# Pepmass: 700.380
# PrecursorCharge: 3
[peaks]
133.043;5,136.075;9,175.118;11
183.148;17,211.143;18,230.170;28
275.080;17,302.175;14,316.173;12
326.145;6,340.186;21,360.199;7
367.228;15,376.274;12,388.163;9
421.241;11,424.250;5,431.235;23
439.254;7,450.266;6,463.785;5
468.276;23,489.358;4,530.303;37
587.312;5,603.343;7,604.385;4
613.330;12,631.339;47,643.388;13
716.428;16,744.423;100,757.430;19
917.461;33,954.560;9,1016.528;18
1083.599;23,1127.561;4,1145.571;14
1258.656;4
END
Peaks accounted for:
175.118 y1 +R
360.199 y3 +GQ
431.235 y4 +A
530.303 y5 +V
643.388 y6 +I
757.430 y7 +N
917.461 y8 +C[+57.0215]
1016.528 y9 +V
1145.571 y10 +E
1258.656 y11 +L
367.228 b1 +[+229.1629]-H
468.276 b2 +T
631.339 b3 +Y
316.173 b3 2+
744.423 b4 +L
421.241 b5 2+ +P
954.560 b6 +L
1083.599 b7 +E
1127.561 y10-H2O
450.266 b2-H2O
613.330 b3-H2O
603.343 a3
716.428 a4
183.148 int. LP-CO
211.143 int. LP
275.080 int. C[+57.0215]N
340.186 int. PLE
388.163 int. C[+57.0215]NI
439.254 int. PLEV
133.043 immonium C(cam)
136.075 immonium Y
230.170 intact tag
Assignment: [+229.1629]-HTYLPLEVC[+57.0215]NIVAGQR
Posterior probability: 99%
Calculated monoisotopic mass: 2098.1196 Da | Neutral mass: 2098.118 Da

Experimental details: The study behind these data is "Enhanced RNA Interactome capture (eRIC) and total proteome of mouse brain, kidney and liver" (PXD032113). The sample comes from Mus musculus. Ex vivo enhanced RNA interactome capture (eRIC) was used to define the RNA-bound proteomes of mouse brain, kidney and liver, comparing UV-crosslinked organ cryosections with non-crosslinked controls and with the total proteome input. Proteolysis was carried out with trypsin. What were the spectra measured on? Orbitrap Fusion Lumos.